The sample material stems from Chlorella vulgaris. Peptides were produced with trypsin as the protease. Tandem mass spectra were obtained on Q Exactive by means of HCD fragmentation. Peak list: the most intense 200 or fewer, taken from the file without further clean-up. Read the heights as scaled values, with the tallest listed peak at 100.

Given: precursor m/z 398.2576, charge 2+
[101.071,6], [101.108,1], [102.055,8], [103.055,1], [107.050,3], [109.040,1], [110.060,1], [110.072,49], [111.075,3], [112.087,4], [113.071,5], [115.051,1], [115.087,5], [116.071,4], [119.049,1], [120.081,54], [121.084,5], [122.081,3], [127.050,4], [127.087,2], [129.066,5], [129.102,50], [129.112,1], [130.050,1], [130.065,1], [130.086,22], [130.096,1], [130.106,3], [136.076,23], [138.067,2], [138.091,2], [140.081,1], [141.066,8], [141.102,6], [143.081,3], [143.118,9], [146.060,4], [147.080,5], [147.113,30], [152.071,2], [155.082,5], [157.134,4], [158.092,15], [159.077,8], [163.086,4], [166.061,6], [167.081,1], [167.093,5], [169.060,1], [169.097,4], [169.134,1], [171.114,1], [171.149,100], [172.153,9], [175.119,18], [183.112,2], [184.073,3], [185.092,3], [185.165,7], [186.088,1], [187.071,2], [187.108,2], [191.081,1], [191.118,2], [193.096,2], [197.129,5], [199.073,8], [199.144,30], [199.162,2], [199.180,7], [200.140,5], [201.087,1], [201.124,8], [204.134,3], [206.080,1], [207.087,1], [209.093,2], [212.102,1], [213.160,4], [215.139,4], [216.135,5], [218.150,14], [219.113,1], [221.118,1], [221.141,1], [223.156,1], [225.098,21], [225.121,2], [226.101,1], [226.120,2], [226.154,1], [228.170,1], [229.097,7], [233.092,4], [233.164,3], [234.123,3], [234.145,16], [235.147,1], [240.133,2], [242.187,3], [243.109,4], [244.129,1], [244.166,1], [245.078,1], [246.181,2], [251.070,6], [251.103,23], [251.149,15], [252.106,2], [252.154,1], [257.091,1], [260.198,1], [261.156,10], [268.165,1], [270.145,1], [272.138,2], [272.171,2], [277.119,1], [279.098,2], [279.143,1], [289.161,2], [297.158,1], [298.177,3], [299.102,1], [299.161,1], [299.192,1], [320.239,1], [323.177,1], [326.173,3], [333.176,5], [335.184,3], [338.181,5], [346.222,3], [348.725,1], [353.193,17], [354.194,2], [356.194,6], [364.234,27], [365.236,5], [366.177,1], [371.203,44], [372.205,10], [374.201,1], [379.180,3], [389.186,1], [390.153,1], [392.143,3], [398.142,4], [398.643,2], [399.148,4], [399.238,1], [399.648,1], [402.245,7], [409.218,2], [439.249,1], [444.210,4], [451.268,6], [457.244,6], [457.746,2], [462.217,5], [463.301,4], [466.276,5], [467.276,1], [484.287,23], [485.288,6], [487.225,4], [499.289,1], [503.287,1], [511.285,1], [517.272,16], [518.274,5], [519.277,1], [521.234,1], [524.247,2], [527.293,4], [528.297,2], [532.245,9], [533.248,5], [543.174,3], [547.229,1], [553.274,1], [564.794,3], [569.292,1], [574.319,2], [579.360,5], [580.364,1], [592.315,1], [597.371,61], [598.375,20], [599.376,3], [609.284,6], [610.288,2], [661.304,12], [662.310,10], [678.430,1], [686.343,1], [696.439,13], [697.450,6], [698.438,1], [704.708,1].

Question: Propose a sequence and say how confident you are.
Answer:
- VVIIHSK (0.99)

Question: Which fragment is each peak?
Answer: 171.149: a2; 597.371: y5; 129.102: y1-18; 110.072: imm(H); 371.203: y3; 199.144: b2; 147.113: y1; 364.234: internal IIH; 484.287: y4; 130.086: y1-17; 225.098: internal HS; 598.375: y5 isotope; 353.193: y3-18; 234.145: y2; 251.149: internal IH; 696.439: y6; 372.205: y3 isotope; 172.153: a2 isotope; 185.165: internal VI-28; 485.288: y4 isotope; 451.268: internal IIHS; 338.181: internal IHS; 579.360: y5-18; 216.135: y2-18; 466.276: y4-18; 365.236: internal IIH isotope; 213.160: internal VI; 463.301: internal VIIH; 111.075: imm(H) isotope; 599.376: y5 2nd isotope; 354.194: y3-18 isotope; 299.192: y5^2; 580.364: y5-18 isotope; 235.147: y2 isotope; 223.156: internal IH-28; 207.087: internal HS-18; 226.101: internal HS isotope; 101.108: imm(K); 467.276: y4-18 isotope; 252.154: internal IH isotope; 348.725: y6^2; 678.430: y6-18

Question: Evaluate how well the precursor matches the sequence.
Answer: Calculation gives m/z 398.2580, hence an error of -1.0 ppm.

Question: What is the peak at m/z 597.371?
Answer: Ion y5 is the peak at m/z 597.371: the last 5 residues (IIHSK), charge 1+.